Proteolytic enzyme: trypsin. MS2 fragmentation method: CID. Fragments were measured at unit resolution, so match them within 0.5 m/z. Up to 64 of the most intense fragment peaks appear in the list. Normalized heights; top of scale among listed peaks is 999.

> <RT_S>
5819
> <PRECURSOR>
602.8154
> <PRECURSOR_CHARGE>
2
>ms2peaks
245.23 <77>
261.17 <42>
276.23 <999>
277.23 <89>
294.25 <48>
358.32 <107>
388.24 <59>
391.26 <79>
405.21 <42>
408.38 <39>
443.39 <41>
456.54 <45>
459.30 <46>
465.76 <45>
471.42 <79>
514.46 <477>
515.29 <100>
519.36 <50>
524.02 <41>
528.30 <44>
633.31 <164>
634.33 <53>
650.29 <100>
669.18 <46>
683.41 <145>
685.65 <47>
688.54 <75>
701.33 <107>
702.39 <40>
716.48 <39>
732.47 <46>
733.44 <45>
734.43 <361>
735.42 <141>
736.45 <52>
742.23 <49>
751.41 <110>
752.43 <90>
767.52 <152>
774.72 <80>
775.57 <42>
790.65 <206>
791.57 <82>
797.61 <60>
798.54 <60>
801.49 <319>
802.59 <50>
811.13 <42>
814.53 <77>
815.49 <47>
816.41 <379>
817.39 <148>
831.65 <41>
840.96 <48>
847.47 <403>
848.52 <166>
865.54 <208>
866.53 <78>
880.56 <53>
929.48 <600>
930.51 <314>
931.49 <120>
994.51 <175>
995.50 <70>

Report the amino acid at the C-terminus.
R = arginine.

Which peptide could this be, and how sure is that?
IPM[Oxidation]LTELDTR
Confidence: 99%
Also possible: none

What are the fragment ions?
ion	m/z
y2	276.23
b3	358.32
y3	391.26
b4	471.42
y5	633.31
y5 M+1	634.33
b6-H2O	683.41
b6	701.33
b6 M+1	702.39
y6	734.43
y6 M+1	735.42
b7	814.53
b7 M+1	815.49
y7	847.47
y7 M+1	848.52
b8	929.48
b8 M+1	930.51
y8	994.51
y8 M+1	995.50